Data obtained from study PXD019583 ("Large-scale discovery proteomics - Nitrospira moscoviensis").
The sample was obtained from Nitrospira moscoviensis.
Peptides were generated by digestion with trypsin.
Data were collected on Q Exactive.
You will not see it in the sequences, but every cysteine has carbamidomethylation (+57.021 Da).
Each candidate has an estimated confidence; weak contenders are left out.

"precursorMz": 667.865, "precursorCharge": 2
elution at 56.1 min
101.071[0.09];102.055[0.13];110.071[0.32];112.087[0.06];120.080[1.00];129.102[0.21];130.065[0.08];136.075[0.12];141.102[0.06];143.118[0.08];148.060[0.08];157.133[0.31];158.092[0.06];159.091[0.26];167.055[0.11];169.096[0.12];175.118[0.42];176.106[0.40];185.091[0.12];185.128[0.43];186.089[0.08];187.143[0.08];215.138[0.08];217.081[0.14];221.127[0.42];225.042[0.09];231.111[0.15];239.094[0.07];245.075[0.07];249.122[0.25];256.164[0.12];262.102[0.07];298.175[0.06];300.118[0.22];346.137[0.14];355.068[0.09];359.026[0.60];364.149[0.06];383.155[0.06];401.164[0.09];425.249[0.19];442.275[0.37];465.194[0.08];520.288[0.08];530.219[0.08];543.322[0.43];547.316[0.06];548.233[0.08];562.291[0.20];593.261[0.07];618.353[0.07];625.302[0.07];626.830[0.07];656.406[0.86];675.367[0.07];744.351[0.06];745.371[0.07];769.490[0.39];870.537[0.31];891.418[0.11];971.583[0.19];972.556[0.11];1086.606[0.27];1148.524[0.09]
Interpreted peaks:
m/z 175.12: y1 +R
m/z 442.28: y4 +PAV
m/z 543.32: y5 +T
m/z 656.41: y6 +L
m/z 769.49: y7 +I
m/z 870.54: y8 +T
m/z 971.58: y9 +T
m/z 1086.61: y10 +D
m/z 249.12: b2 +FT
m/z 364.15: b3 +D
m/z 465.19: b4 +T
m/z 158.09: y1-NH3
m/z 425.25: y4-NH3
m/z 231.11: b2-H2O
m/z 346.14: b3-H2O
m/z 548.23: b5-H2O
m/z 221.13: a2
m/z 141.10: int PA-CO
m/z 169.10: int PA
m/z 187.14: int TI-CO
m/z 215.14: int TI
m/z 217.08: int TD
m/z 112.09: imm(R-NH3)
m/z 120.08: imm(F)
Candidates:
- FTDTTILTPAVR (confident, 99%)
Formula: C60H99N15O19; Monoisotopic mass: 1333.7242 Da; Share of listed intensity explained: 53%; Backbone bonds with an ion: 8 of 11; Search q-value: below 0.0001; Protein: Acetate kinase (ackA, A0A0K2GDC4); Position in protein: 94-105; Measured neutral mass: 1333.715 Da; Order taken from the database: F1-T2, P9-V11